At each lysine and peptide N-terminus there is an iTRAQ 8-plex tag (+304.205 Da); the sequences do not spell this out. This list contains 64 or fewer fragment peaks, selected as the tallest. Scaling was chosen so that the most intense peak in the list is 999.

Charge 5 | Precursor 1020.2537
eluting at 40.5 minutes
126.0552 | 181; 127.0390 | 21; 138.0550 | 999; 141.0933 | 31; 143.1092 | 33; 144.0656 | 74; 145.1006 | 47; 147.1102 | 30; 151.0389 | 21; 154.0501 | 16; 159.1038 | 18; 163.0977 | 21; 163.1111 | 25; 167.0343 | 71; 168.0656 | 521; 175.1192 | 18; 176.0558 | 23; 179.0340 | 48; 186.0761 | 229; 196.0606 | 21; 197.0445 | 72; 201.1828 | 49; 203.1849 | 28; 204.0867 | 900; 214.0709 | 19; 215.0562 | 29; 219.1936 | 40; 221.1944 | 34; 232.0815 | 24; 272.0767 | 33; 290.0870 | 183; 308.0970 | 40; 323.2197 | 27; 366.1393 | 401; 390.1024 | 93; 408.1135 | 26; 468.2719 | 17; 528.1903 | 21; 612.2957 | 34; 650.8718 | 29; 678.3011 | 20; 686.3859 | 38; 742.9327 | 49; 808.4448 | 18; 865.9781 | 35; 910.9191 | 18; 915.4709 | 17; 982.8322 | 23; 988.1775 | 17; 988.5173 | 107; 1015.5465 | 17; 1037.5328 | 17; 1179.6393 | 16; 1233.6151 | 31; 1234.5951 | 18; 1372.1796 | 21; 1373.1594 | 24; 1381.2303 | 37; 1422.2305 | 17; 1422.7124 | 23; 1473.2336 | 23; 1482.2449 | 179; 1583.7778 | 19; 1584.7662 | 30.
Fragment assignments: no assignments
Putative peptide: not identified

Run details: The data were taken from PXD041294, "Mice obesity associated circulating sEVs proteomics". Recorded for this sample: organism: Mus musculus; strain: C57BL/6; material: circulating small extracellular vesicles from blood; extract: ultracentrifugation-purified small extracellular vesicles, tryptic peptides; diet: control diet and high fat diet samples mixed (iTRAQ). The enzyme used for digestion was trypsin. Note that the instrument was Q Exactive.